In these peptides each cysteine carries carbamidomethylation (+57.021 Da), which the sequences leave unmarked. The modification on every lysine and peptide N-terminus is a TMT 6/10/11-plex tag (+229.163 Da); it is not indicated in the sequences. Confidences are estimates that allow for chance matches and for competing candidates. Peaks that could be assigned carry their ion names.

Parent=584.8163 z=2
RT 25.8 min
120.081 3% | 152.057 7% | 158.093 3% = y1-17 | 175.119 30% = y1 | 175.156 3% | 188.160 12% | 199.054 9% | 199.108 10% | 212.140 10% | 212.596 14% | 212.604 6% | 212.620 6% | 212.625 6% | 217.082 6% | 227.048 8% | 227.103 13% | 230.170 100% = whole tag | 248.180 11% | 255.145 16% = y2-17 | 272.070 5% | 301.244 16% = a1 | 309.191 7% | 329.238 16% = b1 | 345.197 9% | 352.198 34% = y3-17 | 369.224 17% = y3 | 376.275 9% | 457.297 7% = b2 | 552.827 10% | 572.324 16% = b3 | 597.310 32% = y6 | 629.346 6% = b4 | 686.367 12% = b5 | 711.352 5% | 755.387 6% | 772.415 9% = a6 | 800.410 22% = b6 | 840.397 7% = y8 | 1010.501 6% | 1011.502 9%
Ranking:
  VQDGGNPPR (0.99)
Precursor mass error: -1.6 ppm | Cleavages seen: 7 of 8 | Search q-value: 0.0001 | Source protein: Protocadherin 1 (Pcdh1, F7BJK1) | Residues: 91-99 | Organism: Mus musculus | Stretches of unproven order: none

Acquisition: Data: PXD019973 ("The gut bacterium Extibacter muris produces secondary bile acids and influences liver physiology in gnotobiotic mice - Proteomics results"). Sample from Mus musculus. Sample details: material: liver. The peptides come from proteins digested with trypsin. The peptides were measured on Q Exactive HF.